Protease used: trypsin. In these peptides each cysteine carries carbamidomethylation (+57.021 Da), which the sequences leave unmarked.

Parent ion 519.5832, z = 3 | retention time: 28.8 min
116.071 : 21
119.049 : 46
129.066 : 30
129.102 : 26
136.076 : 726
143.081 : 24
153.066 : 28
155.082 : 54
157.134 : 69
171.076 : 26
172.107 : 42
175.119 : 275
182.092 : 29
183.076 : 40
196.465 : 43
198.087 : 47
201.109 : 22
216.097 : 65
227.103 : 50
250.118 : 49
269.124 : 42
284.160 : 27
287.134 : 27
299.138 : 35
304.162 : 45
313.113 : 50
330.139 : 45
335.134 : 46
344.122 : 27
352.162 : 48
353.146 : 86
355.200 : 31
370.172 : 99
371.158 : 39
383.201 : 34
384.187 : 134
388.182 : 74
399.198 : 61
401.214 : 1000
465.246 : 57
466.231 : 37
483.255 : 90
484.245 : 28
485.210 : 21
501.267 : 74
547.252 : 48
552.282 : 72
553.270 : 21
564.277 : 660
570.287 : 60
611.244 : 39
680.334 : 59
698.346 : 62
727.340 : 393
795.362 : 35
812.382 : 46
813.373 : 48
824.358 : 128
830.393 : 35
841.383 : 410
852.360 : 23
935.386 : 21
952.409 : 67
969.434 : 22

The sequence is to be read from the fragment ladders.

Given a precursor m/z of 519.5832 and a charge of 3+, the neutral mass equals 1555.728 Da.

y ladder, read from the C-terminal end, beginning with water plus a proton (19.018):
y1 175.119: +156.101 = R
y2 304.162: +129.043 = E
y3 401.214: +97.052 = P
y4 564.277: +163.063 = Y
y5 727.340: +163.063 = Y
y6 841.383: +114.043 = N
y7 969.434: +128.051 = Q
Interval from the last y ion to the full peptide (MH+): 587.30 = an unread stretch

b series, read from the N-terminus, beginning at a proton (1.007):
b? 287.134: +286.127 = an unread stretch
b? 388.182: +101.048 = T
b? 501.267: +113.085 = L/I
b? 830.393: +329.126 = an unread stretch

Given the precursor mass, the b ion at 501.267 and the y ion at 969.434 break bonds that are 87.04 apart: S

From these steps alone: <286.127>TLSQNYYPER. L is written for L/I.

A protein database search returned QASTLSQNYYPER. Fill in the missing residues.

QAS accounts for the 286.127 gap (calc. 286.128).
Its calculated mass is 1555.727 Da, and the precursor gives 1555.728.

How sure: almost certain
Peaks accounted for: 136.076 Y immonium; 172.107 a2; 175.119 y1; 182.092 b2-18; 183.076 b2-17; 198.087 int(SQ-18); 201.109 y3^2; 216.097 int(SQ); 227.103 int(PE); 269.124 b3-18; 287.134 b3; 304.162 y2; 330.139 int(SQN); 370.172 b4-18; 371.158 b4-17; 383.201 y3-18; 384.187 y3-17; 388.182 b4; 401.214 y3; 483.255 b5-18; 501.267 b5; 547.252 y4-17; 564.277 y4; 570.287 b6-18; 698.346 b7-18; 727.340 y5; 812.382 b8-18; 813.373 b8-17; 824.358 y6-17; 830.393 b8; 841.383 y6; 952.409 y7-17; 969.434 y7